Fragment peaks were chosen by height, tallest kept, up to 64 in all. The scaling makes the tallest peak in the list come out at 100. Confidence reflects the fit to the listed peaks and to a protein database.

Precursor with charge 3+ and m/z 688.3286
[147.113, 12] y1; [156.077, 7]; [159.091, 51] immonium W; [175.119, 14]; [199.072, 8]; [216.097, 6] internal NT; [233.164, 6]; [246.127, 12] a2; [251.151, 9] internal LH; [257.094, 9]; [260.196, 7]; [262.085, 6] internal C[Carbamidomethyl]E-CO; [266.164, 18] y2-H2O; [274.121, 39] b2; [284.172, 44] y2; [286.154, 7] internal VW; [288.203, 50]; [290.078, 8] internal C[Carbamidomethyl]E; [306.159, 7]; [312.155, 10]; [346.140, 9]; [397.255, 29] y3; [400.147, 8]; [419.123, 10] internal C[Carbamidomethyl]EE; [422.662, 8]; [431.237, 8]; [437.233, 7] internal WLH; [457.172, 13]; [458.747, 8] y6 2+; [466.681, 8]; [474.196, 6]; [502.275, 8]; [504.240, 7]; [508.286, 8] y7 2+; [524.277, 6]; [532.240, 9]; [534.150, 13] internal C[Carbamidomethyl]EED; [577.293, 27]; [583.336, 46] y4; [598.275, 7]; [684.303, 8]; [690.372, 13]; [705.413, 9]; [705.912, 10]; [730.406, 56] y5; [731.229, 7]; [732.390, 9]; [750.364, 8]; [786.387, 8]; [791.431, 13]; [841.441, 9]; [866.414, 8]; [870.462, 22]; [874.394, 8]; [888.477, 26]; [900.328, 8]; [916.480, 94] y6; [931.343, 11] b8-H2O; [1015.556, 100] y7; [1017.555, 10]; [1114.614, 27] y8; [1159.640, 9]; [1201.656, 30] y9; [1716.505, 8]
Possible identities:
* IC[Carbamidomethyl]EEDNTSVVWFWLHK (high, 99%)
Modifications: carbamidomethylation on C2 | Molecular formula: C95H135N23O27S | Precursor error: +1.0 ppm | Bonds covered: 10 of 15 | Neutral mass: 2061.964 Da | Order taken from the database: I1-C2, E3-T7

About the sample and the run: Source species: Homo sapiens. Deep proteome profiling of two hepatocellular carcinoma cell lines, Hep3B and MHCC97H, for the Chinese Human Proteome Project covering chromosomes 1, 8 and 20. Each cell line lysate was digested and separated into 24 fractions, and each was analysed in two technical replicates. The sample: run type: fraction series; strain: Hep3B; material: cells; health: hepatocellular carcinoma; method: Q Exactive, data-dependent LC-MS/MS; fraction: fraction 14. The peptide ions were fragmented by HCD.